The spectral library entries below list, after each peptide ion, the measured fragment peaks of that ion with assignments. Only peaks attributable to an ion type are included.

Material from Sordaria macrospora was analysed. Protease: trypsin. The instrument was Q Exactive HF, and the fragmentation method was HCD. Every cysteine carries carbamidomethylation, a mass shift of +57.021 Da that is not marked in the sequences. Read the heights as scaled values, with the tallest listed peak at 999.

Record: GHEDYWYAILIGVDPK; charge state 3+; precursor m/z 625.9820
{129.103, 196} [y1-H2O], {136.076, 593} [imm Y], {147.113, 70} [y1], {159.092, 158} [imm W], {226.156, 97} [y2-H2O], {244.166, 999} [y2],
{515.284, 244} [y5], {602.219, 85} [b5], {628.368, 193} [y6], {741.451, 175} [y7], {788.302, 200} [b6], {951.355, 72} [b7],
{1022.392, 262} [b8], {1135.481, 49} [b9]
Match confidence: secure, 99%

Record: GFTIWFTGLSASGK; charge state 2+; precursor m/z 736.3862
{120.081, 697} [imm F], {129.103, 316} [y1-H2O], {130.087, 69} [y1-NH3], {147.113, 274} [y1], {159.092, 406} [imm W], {171.113, 41} [int GL],
{177.102, 624} [a2], {187.087, 82} [b2-H2O], {187.144, 313} [int TI-CO], {197.130, 56} [int TI-H2O], {204.133, 54} [y2], {205.098, 531} [b2],
{215.140, 70} [int TI], {249.123, 52} [int FT], {288.134, 999} [b3-H2O], {291.166, 218} [y3], {300.171, 78} [int IW], {306.145, 767} [b3],
{334.156, 51} [int WF], {362.204, 204} [y4], {401.218, 237} [b4-H2O], {419.226, 55} [b4], {449.236, 382} [y5], {562.326, 47} [y6],
{619.344, 451} [y7], {720.390, 615} [y8], {849.444, 63} [y9-H2O], {867.462, 752} [y9], {1035.529, 55} [y10-H2O], {1053.538, 847} [y10]
Match confidence: secure, 99%

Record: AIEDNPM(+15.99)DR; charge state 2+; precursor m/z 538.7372
{84.045, 55} [imm E-H2O], {86.097, 624} [imm L/I], {102.056, 39} [imm E], {157.134, 999} [a2], {175.119, 171} [y1], {185.129, 238} [b2],
{290.147, 30} [y2], {470.237, 146} [y4-CH4SO], {534.233, 140} [y4], {584.279, 127} [y5-CH4SO], {648.279, 108} [y5], {763.301, 111} [y6],
{828.350, 218} [y7-CH4SO], {892.345, 155} [y7]
Match confidence: secure, 99%

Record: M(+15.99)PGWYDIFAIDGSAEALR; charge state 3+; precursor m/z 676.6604
{158.092, 73} [y1-NH3], {159.092, 59} [imm W], {175.119, 493} [y1], {271.176, 67} [y2-NH3], {359.240, 127} [y3], {488.287, 71} [y4],
{559.319, 81} [y5], {619.251, 100} [int PGWYD], {646.352, 246} [y6], {651.263, 75} [b5], {703.374, 999} [y7], {766.285, 290} [b6],
{800.384, 71} [y8-H2O], {818.400, 974} [y8], {879.366, 560} [b7], {931.483, 326} [y9], {1002.527, 220} [y10], {1097.480, 82} [b9]
Match confidence: secure, 98%

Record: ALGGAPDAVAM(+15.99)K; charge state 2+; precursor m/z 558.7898
{86.097, 725} [imm L/I], {157.134, 999} [a2], {185.129, 255} [b2], {186.088, 130} [int GGA], {213.088, 33} [int PD], {228.135, 108} [int LGG],
{242.152, 24} [b3], {271.177, 100} [a4], {284.124, 99} [int APD], {294.149, 96} [y2], {299.172, 91} [b4], {301.186, 36} [y3-CH4SO],
{365.186, 190} [y3], {383.192, 28} [int PDAV], {454.231, 35} [int PDAVA], {535.292, 50} [y5], {683.372, 285} [y7-CH4SO], {747.369, 268} [y7],
{754.414, 28} [y8-CH4SO], {868.459, 169} [y10-CH4SO], {932.460, 163} [y10]
Match confidence: secure, 99%